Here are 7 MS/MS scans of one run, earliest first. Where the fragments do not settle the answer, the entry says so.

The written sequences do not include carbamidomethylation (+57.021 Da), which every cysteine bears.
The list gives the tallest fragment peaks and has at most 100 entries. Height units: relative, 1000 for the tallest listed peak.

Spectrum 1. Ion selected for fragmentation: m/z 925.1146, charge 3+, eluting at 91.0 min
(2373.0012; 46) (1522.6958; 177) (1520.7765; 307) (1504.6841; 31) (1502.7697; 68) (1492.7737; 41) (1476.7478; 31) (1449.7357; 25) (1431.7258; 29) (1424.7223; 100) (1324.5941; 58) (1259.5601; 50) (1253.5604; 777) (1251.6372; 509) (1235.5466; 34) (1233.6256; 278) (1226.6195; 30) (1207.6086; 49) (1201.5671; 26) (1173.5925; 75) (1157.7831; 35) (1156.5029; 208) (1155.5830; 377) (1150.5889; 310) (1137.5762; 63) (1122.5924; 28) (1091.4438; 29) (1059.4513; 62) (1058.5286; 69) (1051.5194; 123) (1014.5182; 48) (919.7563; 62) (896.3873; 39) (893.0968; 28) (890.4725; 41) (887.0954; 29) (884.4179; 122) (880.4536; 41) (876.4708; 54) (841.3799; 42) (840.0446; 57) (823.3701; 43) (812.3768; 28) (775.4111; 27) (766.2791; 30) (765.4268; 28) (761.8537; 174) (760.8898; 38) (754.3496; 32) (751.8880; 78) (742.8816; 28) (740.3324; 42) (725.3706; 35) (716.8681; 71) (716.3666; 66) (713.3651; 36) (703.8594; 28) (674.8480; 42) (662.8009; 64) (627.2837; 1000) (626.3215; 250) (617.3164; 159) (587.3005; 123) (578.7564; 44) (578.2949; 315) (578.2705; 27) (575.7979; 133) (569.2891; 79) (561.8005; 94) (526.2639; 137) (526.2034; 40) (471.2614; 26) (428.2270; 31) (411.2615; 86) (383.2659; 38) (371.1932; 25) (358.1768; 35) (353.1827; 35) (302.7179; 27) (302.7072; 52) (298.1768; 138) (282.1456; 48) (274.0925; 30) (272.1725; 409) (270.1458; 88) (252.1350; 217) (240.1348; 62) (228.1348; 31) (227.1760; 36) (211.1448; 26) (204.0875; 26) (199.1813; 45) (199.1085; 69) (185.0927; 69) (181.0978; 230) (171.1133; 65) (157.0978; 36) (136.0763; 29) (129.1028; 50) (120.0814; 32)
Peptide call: SPLLSASHSGNVTPTAPPYLQESS(+79.97)PR, probability 0.90; else SPLLSASHSGNVTPTAPPYLQES(+79.97)SPR, probability 0.10
Peak identities for the first candidate: 627.28 -> y10^2, 1253.56 -> y10, 1251.64 -> b13, 272.17 -> y2, 1155.58 -> y10-H3PO4, 578.29 -> y10-H3PO4^2, 1150.59 -> b12, 1520.78 -> b16, 1233.63 -> b13-H2O, 626.32 -> b13^2, 181.10 -> int. TP-H2O, 252.14 -> int. PTA-H2O, 1156.50 -> y9, 1522.70 -> y13, 761.85 -> y13^2, 617.32 -> b13-H2O^2, 298.18 -> b3, 526.26 -> b11^2, 575.80 -> b12^2, 1051.52 -> b11, 1424.72 -> y13-H3PO4, 270.15 -> int. PTA, 411.26 -> b4, 751.89 -> b16-H2O^2, 716.87 -> b15-H2O^2 isotope, 199.11 -> int. TP, 1058.53 -> y9-H3PO4, 185.09 -> b2, 1502.77 -> b16-H2O, 716.37 -> b15-H2O^2, 171.11 -> int. TP-CO, 662.80 -> y11^2, 1059.45 -> y8, 1324.59 -> y11, 199.18 -> int. LL-CO, 578.76 -> y9^2, 674.85 -> b14^2, 880.45 -> b9, 1492.77 -> a16, 526.20 -> y4, 896.39 -> y7, 760.89 -> b16^2, 383.27 -> a4, 227.18 -> int. LL, 157.10 -> a2, 358.18 -> int. PPY, 725.37 -> b15^2, 353.18 -> int. LQE-H2O, 1235.55 -> y10-H2O, 1504.68 -> y13-H2O, 428.23 -> y4-H3PO4, 766.28 -> y6-NH3, 1226.62 -> y11-H3PO4, 1431.73 -> b15-H2O, 136.08 -> Y immonium, 1122.59 -> a12, 812.38 -> y14^2, 775.41 -> b8-H2O, 471.26 -> int. PPYL, 211.14 -> int. PL, 1449.74 -> b15, 371.19 -> int. LQE

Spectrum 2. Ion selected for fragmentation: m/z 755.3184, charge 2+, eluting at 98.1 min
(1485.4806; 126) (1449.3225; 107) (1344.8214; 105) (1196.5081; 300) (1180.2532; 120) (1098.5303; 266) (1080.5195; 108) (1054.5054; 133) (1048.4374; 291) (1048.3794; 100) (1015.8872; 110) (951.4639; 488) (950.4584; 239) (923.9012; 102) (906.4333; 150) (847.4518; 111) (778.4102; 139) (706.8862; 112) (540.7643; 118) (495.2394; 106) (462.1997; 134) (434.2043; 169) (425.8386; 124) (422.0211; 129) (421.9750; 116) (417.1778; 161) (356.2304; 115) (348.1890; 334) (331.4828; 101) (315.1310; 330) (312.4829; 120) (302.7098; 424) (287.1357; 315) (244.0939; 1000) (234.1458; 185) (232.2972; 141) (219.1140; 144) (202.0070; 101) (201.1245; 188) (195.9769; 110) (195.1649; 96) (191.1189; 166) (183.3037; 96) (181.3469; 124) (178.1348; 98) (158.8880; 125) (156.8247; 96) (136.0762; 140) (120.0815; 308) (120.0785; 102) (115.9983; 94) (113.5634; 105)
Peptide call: AGDAFGDTS(+79.97)FLNSK, probability 0.55; else AGDAFGDT(+79.97)SFLNSK, probability 0.30
Peak identities for the first candidate: 244.09 -> b3, 348.19 -> y3, 315.13 -> b4, 287.14 -> a4, 120.08 -> F immonium, 1048.44 -> y9, 950.46 -> y9-H3PO4, 234.15 -> y2, 434.20 -> a5, 778.41 -> y7-H3PO4, 462.20 -> b5

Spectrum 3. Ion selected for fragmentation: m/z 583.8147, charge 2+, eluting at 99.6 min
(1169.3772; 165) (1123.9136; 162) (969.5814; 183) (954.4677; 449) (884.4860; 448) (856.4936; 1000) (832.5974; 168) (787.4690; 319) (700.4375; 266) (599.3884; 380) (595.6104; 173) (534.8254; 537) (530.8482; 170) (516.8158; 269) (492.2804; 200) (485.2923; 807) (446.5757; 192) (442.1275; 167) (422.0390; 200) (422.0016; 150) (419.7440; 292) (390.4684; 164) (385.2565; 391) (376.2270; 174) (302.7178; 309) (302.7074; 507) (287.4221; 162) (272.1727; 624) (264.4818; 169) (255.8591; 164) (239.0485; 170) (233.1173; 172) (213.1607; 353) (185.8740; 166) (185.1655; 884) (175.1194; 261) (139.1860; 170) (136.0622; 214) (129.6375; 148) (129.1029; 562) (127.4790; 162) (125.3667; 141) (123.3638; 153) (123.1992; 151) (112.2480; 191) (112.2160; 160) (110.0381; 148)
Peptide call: VLS(+79.97)STTLLPR, probability 0.95
Peak identities: 856.49 -> y8-H3PO4, 185.17 -> a2, 485.29 -> y9-H3PO4^2, 272.17 -> y2, 534.83 -> precursor-H3PO4^2, 954.47 -> y8, 385.26 -> y3, 599.39 -> y5, 213.16 -> b2, 787.47 -> y7, 700.44 -> y6, 175.12 -> y1, 969.58 -> y9-H3PO4

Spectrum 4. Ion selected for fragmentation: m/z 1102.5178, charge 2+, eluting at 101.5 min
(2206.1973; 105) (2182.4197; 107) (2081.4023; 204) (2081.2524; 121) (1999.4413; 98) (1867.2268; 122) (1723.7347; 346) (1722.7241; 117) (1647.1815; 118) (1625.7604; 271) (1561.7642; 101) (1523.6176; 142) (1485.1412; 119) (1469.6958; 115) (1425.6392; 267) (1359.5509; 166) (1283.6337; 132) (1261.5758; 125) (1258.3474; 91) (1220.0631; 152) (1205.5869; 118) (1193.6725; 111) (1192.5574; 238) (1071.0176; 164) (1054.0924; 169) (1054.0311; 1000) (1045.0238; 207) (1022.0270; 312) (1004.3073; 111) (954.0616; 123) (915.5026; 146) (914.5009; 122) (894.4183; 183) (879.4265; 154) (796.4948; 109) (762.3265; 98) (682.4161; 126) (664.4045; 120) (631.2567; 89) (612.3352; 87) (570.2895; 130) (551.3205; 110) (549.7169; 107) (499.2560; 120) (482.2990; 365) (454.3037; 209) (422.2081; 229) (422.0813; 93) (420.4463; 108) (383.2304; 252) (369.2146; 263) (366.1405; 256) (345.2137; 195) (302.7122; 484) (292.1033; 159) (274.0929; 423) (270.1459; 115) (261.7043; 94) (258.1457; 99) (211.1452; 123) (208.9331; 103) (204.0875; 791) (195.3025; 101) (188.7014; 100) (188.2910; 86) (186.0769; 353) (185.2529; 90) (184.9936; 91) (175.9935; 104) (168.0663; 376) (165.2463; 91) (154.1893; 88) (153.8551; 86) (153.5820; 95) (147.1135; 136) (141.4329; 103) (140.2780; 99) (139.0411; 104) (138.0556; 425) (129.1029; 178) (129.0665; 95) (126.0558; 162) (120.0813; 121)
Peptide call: LPTAVSLYS(+79.97)PTDEQSIM(+15.99)QK, probability 0.99
Peak identities: 482.30 -> b5, 383.23 -> b4, 1192.56 -> y10, 422.21 -> y3, 454.30 -> a5, 129.10 -> y1-H2O, 1359.55 -> y11, 879.43 -> y7, 147.11 -> y1, 682.42 -> b7, 1261.58 -> y11-H3PO4, 211.15 -> b2, 914.50 -> b9-H3PO4, 664.40 -> b7-H2O, 1722.72 -> y14, 551.32 -> b6-H2O, 258.15 -> y2-NH3

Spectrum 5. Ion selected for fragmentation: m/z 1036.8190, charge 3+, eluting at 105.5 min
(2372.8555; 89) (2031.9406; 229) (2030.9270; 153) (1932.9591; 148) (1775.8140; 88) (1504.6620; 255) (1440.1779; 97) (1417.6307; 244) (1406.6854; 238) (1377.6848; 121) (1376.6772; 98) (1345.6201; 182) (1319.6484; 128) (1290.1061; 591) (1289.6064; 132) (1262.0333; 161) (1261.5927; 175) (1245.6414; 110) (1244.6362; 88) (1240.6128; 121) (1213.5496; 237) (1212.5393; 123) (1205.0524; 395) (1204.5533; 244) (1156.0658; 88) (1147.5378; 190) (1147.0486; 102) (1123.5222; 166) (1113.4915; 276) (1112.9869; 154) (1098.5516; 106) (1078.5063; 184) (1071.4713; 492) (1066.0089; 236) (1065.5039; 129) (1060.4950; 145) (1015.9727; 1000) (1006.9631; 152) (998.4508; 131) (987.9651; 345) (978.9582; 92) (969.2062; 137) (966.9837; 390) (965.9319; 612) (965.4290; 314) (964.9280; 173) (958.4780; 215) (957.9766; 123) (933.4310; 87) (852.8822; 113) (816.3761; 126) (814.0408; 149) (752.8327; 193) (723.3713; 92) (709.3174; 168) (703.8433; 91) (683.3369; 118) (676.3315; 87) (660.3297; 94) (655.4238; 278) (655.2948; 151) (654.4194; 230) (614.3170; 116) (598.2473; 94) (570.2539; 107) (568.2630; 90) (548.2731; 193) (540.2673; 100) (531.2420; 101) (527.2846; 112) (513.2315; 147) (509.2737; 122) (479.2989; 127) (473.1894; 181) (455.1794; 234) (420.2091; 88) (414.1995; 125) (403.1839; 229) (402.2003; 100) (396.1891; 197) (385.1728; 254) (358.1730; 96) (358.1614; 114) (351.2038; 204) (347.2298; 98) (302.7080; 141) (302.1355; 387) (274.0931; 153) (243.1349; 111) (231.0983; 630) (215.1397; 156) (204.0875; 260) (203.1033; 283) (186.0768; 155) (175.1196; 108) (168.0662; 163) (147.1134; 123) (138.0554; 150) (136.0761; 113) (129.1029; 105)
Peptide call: TEATQGLDYVPSAGTISPTSS(+79.97)LEEDKGFK, probability 0.50; else TEATQGLDYVPSAGTISPTS(+79.97)SLEEDKGFK, probability 0.35; else TEATQGLDYVPSAGTISPT(+79.97)SSLEEDKGFK, probability 0.10
Peak identities for the first candidate: 1015.97 -> y19^2, 231.10 -> b2, 1205.05 -> y22^2 isotope, 966.98 -> y19-H3PO4^2, 302.14 -> b3, 203.10 -> a2, 1504.66 -> y13, 385.17 -> b4-H2O, 1204.55 -> y22^2, 1417.63 -> y12, 1406.69 -> y13-H3PO4, 1066.01 -> y20^2 isotope, 2031.94 -> y19 isotope, 403.18 -> b4, 351.20 -> y3, 752.83 -> y13^2, 1078.51 -> b10, 709.32 -> y12^2, 2030.93 -> y19, 1006.96 -> y19-H2O^2, 1932.96 -> y19-H3PO4, 513.23 -> b5-H2O, 1060.50 -> b10-H2O, 1289.61 -> y24^2, 1065.50 -> y20^2, 1319.65 -> y12-H3PO4, 479.30 -> y4, 816.38 -> b8, 414.20 -> int. QGLD, 147.11 -> y1, 1240.61 -> y24-H3PO4^2, 683.34 -> b7-H2O, 136.08 -> Y immonium, 527.28 -> int. PSAGTI, 570.25 -> b6-H2O, 129.10 -> y1-H2O, 1147.05 -> y21^2, 531.24 -> b5, 358.17 -> int. ATQG, 660.33 -> y12-H3PO4^2, 723.37 -> y6, 703.84 -> y13-H3PO4^2, 1775.81 -> y16

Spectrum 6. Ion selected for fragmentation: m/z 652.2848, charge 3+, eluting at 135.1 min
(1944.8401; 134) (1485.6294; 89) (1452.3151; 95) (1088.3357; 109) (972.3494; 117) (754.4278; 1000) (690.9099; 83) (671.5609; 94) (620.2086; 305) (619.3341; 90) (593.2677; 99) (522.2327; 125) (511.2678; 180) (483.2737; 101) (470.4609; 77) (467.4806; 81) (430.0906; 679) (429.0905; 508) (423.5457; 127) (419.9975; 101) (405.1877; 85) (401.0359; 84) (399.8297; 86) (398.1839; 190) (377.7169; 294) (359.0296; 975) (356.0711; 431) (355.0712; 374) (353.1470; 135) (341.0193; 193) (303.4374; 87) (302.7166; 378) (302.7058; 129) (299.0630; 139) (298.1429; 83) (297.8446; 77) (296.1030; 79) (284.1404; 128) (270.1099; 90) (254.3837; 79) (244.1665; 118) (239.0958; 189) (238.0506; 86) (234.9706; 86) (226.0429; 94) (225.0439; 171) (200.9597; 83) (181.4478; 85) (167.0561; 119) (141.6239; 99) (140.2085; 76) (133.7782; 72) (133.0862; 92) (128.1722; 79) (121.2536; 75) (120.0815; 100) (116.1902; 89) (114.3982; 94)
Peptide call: S(+79.97)GSAS(+79.97)PAPGDTLPWNLPK, probability 0.40; else SGS(+79.97)AS(+79.97)PAPGDTLPWNLPK, probability 0.15; else S(+79.97)GS(+79.97)ASPAPGDTLPWNLPK, probability 0.05
Peak identities for the first candidate: 754.43 -> y6, 620.21 -> b7-H3PO4, 377.72 -> y6^2, 244.17 -> y2, 1088.34 -> b11, 619.33 -> y11^2

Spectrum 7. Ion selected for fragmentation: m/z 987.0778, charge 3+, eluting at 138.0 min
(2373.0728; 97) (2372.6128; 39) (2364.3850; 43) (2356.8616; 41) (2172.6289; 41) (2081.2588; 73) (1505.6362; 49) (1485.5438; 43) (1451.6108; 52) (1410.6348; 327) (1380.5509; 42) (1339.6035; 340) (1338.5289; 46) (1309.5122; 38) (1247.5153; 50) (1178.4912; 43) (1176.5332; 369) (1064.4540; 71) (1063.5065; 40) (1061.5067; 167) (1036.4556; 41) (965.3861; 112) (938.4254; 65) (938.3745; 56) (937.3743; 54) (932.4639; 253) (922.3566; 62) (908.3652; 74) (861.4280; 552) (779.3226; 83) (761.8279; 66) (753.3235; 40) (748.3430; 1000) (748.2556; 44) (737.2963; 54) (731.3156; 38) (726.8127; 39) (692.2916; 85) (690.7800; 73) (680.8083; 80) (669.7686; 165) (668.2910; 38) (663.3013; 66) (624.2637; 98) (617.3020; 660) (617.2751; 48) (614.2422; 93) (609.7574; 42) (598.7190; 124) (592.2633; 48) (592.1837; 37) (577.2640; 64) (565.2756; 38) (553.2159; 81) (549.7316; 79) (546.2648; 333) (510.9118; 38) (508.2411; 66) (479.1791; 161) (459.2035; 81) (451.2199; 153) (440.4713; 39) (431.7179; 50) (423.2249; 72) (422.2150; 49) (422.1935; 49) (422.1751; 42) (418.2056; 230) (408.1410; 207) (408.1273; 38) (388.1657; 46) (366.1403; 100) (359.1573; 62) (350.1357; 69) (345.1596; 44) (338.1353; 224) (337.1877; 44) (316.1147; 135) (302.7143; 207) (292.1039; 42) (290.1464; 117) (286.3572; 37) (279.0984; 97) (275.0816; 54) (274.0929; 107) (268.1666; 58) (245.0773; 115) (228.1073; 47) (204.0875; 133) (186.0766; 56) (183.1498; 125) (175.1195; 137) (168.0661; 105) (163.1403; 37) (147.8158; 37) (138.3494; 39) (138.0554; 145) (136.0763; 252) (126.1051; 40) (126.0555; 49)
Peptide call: (-17.03)-QEPLGS(+79.97)DSEGVNCLAYDEAIMAQQDR, probability 0.65; else (-17.03)-QEPLGSDS(+79.97)EGVNCLAYDEAIMAQQDR, probability 0.30
Peak identities for the first candidate: 748.34 -> y6, 617.30 -> y5, 861.43 -> y7, 1176.53 -> y10, 1339.60 -> y11, 546.26 -> y4, 1410.63 -> y12, 932.46 -> y8, 136.08 -> Y immonium, 418.21 -> y3, 338.14 -> b3, 408.14 -> int. YDE, 1061.51 -> y9, 479.18 -> int. AYDE, 451.22 -> b4, 175.12 -> y1, 316.11 -> int. DEA, 290.15 -> y2, 245.08 -> int. DE, 965.39 -> b10-H3PO4, 279.10 -> int. YD, 692.29 -> b7-H3PO4, 779.32 -> b8-H3PO4, 459.20 -> int. NCLA, 908.37 -> b9-H3PO4, 423.22 -> a4, 1064.45 -> b11-H3PO4, 350.14 -> int. AYD, 508.24 -> b5, 577.26 -> b6-H3PO4, 268.17 -> int. PLG, 275.08 -> int. NC, 1451.61 -> b14-H3PO4, 422.22 -> y7-H2O^2, 1338.53 -> b13-H3PO4, 388.17 -> int. NCL, 345.16 -> int. CLA, 1178.49 -> b12-H3PO4, 731.32 -> y6-NH3

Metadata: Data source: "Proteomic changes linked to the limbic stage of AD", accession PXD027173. The sample was prepared from Homo sapiens. Sample conditions: material: brain tissue, perirhinal cortex; clinical group: Alzheimer's disease (Braak stage III-IV); extract: Fe(III)-IMAC phosphopeptide enrichment. Proteolysis was carried out with trypsin. Spectra were acquired by HCD fragmentation; the instrument was Q Exactive HF.